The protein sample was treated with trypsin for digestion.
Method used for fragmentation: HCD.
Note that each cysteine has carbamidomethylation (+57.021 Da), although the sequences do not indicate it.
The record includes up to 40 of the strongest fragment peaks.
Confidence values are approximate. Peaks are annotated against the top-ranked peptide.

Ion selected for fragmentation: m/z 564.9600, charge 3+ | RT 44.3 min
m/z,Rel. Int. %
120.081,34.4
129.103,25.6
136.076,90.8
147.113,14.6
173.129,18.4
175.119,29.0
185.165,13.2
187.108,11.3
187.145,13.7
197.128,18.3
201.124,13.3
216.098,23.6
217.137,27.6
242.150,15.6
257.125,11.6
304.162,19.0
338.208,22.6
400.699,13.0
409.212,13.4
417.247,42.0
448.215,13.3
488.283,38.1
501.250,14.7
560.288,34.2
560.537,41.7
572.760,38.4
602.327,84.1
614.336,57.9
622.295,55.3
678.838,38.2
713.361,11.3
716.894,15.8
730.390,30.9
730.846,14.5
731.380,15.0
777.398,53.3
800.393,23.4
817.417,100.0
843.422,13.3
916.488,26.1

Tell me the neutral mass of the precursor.
Neutral mass = 3 × (m/z − 1.00728) = 1691.858 Da.

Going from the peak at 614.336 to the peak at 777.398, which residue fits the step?
Between the peaks lies a gap of 163.062, matching tyrosine (Y), for which the residue mass is 163.063.

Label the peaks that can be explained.
175.119 = y1 +R; 304.162 = y2 +E; 417.247 = y3 +I; 488.283 = y4 +A; 602.327 = y5 +N; 730.390 = y6 +Q; 817.417 = y7 +S; 409.212 = y7^2; 916.488 = y8 +V; 501.250 = b4; 614.336 = b5 +L; 777.398 = b6 +Y; 713.361 = y6-17; 800.393 = y7-17; 400.699 = y7-17^2; 217.137 = a2; 187.108 = internal VS; 216.098 = internal SQ; 242.150 = internal LQ; 257.125 = internal QQ; 136.076 = immonium Y

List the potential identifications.
MLQQLYVSQNAIER [good]